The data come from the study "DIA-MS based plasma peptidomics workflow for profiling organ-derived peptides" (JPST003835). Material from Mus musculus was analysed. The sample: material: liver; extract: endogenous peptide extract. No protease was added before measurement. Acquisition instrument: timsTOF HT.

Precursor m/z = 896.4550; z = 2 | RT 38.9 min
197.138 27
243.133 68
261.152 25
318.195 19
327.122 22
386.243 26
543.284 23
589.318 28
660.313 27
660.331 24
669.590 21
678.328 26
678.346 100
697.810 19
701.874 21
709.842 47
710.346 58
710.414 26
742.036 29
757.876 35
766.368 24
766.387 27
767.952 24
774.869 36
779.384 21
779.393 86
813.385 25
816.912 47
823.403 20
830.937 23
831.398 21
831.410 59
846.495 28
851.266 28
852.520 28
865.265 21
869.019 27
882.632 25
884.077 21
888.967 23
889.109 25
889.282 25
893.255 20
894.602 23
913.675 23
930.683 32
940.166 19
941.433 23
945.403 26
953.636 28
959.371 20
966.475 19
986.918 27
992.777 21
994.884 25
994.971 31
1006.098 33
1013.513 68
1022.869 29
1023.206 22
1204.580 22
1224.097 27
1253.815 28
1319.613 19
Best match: YEKSGLTPNDVDVIEL
Confidence: fairly confident
PTMs: none; Monoisotopic mass: 1790.8938 Da; Mass error: +0.9 ppm; Cleavages seen: 6 of 15; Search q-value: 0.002; Organism: Mus musculus; Residues the ladder does not order: Y1-L6, P8-V11, E15-L16
Identified fragments: 678.346 [b6+]; 779.393 [b7+]; 243.133 [y2-H2O+]; 1013.513 [y9+]; 710.346 [b13++ isotope]; 709.842 [b13++]; 757.876 [b14-NH3++]; 660.313 [b12++]; 766.387 [b14++]; 386.243 [internal KSGL]; 660.331 [b6-H2O+]; 1204.580 [b11+]; 1319.613 [b12+]